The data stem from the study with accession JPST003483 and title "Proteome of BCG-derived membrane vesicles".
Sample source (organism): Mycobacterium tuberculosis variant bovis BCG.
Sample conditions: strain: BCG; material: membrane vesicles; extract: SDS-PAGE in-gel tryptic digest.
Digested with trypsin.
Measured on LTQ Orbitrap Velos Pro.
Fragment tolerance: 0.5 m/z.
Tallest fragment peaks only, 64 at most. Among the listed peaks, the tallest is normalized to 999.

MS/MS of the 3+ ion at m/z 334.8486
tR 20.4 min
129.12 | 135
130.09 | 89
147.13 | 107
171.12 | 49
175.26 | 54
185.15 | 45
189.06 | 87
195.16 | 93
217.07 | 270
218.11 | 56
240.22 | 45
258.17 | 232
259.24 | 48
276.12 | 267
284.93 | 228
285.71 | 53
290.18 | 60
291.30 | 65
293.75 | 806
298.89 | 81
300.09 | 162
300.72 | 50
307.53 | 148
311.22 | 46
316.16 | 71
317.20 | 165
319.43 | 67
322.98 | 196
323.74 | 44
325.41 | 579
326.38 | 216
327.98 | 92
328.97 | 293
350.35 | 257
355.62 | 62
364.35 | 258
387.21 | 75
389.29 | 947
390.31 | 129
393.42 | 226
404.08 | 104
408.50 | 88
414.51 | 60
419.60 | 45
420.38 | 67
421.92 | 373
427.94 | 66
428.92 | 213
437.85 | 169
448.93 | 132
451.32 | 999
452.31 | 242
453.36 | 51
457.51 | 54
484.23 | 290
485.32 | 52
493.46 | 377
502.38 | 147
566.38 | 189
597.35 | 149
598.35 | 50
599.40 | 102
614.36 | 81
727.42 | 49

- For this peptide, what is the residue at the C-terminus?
  The residue is lysine (K).

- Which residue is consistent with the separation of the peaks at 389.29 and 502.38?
  Taking the difference yields 113.09, in agreement with leucine or isoleucine (L/I), residue mass 113.08.

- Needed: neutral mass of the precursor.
  Neutral mass = 3 × (m/z − 1.00728) = 1001.524 Da.

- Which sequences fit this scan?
  C[+57.0215]DKPLLEK (0.99)

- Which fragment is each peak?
  y1 (147.13), y3 (389.29), y4 (502.38), y5 (599.40), y5++ (300.09), y7++ (421.92), b3 (404.08), b5 (614.36), b7++ (428.92), y1-H2O (129.12), b3-NH3 (387.21), b5-H2O++ (298.89), y2-H2O or b2-H2O (258.17), y2 or b2 (276.12), b6++ or y6++ (364.35), precursor-H2O+++ (328.97), y3 M+1 (390.31)

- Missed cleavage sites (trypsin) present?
  None.

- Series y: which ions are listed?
  y1, y3, y4, y5 and y7.